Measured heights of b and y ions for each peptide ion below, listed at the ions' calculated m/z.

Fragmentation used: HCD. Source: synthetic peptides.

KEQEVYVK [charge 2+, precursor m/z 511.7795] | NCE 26
147.113 729 y1
246.181 133 y2
614.314 218 b5
637.356 162 y5
765.414 508 y6
777.378 581 b6
876.446 647 b7
894.457 999 y7

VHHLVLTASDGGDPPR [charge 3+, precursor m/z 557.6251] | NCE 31
175.119 79 y1
185.116 35 y3++
237.135 66 b2
242.629 5 y4++
272.172 34 y2
293.677 31 b5++
350.219 93 b6++
369.224 999 y3
374.194 86 b3
400.680 17 y8++
400.742 122 b7++
436.261 95 b8++
479.777 27 b9++
484.251 28 y4
487.278 130 b4
537.291 16 b10++
541.273 66 y5
565.801 8 b11++
586.346 224 b5
598.294 291 y6
651.826 7 b13++
699.430 138 b6
713.321 183 y7
800.353 199 y8
800.478 31 b7
871.390 78 y9
958.547 7 b9
972.438 43 y10

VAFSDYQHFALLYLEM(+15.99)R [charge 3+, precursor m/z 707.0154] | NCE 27
171.113 402 b2
175.119 105 y1
318.181 110 b3
451.197 173 y3
564.281 166 y4
654.842 102 y10++
727.344 340 y5
800.403 105 y12++
840.428 237 y6
857.917 147 y13++
901.433 554 y14++
974.967 999 y15++
1010.485 432 y16++
1024.550 156 y8
1166.526 93 b10
1279.611 140 b11
1308.677 142 y10

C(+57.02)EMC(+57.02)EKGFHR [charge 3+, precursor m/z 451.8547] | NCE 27
175.119 247 y1
258.638 83 y4++
290.081 182 b2
312.178 89 y2
322.685 117 y5++
421.121 78 b3
459.246 91 y3
467.222 424 y7++
516.268 434 y4
532.742 999 y8++
597.263 401 y9++
644.363 125 y5
773.405 64 y6
933.436 51 y7

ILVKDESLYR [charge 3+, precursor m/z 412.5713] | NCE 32
175.119 249 y1
227.175 97 b2
338.182 196 y2
451.266 122 y3
455.735 597 y7++
505.269 129 y8++
538.298 259 y4
561.811 67 y9++
667.341 336 y5
782.368 999 y6
785.440 15 b7
910.463 344 y7
1009.531 29 y8

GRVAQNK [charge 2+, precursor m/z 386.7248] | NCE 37
147.113 999 y1
214.130 435 b2
261.156 95 y2
313.198 241 b3
384.235 714 b4
512.294 679 b5
626.337 236 b6

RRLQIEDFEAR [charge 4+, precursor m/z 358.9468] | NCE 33
157.108 26 b2++
175.119 262 y1
246.156 445 y2
277.680 126 b4++
334.222 62 b5++
375.199 240 y3
398.743 237 b6++
426.294 32 b3
456.257 999 b7++
522.267 16 y4
529.791 26 b8++
554.352 11 b4

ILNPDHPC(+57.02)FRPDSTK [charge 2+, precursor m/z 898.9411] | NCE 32
227.175 206 b2
335.193 100 y3
341.218 160 b3
547.272 87 y5
553.298 65 b5
554.266 129 y9++
622.796 510 y10++
680.309 34 y11++
690.357 154 b6
728.836 659 y12++
731.848 98 b12++
785.857 329 y13++
842.399 159 y14++
1010.472 73 y8
1107.525 999 y9
1244.584 332 y10
1359.611 45 y11
1456.664 255 y12
1570.707 66 y13

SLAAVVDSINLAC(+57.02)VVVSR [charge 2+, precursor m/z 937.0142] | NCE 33
175.119 115 y1
201.123 369 b2
262.151 220 y2
272.160 999 b3
343.198 915 b4
361.219 214 y3
442.266 441 b5
460.288 165 y4
541.334 84 b6
559.356 113 y5
719.387 235 y6
790.424 391 y7
903.508 167 y8
1017.551 599 y9
1130.635 206 y10
1217.667 516 y11
1332.694 764 y12
1431.762 711 y13
1530.831 99 y14